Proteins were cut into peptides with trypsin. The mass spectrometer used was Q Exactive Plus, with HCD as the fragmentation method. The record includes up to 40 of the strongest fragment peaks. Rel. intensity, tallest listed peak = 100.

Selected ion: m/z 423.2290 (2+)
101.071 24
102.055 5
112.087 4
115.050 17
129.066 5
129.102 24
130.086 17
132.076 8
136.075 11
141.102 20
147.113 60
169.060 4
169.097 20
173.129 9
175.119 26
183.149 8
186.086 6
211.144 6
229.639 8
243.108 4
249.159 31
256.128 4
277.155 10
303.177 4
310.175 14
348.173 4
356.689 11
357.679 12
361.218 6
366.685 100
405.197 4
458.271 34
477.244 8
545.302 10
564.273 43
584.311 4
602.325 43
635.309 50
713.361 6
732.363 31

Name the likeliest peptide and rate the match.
{"IPASSSQR": "99%"}

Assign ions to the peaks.
imm(Q) (101.071); imm(R-NH3) (112.087); internal PA-CO (141.102); internal PA (169.097); y1 (175.119); a2 (183.149); b2 (211.144); internal PAS (256.128); y2 (303.177); y7-H2O(2+) (357.679); y7(2+) (366.685); y4 (477.244); y5 (564.273); y6 (635.309); y7 (732.363)

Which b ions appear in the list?
b2.

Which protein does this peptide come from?
Mandelate racemase/muconate lactonizing enzyme C-terminal domain-containing protein (AXG93_723s1220, A0A176VBP3), residues 641 to 648.

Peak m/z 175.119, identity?
The ion observed at m/z 175.119 is y1. It represents the last residue (R), charge 1+.

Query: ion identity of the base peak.
The ion y7(2+) accounts for m/z 366.685: the last 7 residues (PASSSQR), charge 2+.